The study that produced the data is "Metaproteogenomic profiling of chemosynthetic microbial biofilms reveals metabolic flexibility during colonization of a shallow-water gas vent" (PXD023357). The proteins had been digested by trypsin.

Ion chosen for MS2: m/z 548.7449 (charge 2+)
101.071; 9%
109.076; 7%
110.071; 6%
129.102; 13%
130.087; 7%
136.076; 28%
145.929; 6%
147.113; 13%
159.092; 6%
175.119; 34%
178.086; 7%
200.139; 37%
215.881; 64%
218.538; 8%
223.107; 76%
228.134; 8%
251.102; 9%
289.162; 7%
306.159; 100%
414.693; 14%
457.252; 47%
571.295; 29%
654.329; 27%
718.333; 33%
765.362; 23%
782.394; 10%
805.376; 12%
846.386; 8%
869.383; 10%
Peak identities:
- 175.119: y1
- 289.162: y2
- 457.252: y4
- 571.295: y5
- 718.333: y6
- 846.386: y7
- 251.102: b2
- 654.329: y6-CH4SO
- 782.394: y7-CH4SO
- 223.107: a2
- 101.071: imm(Q)
- 136.076: imm(Y)
Likeliest peptide: SYQM(+15.99)NPANR
Estimated confidence: confident
PTMs: oxidation on M4
Chemical formula: C44H69N15O16S
Monoisotopic mass: 1095.4767 Da
Intensity explained: 48%
Order taken from the database: S1-Y2, P6-A7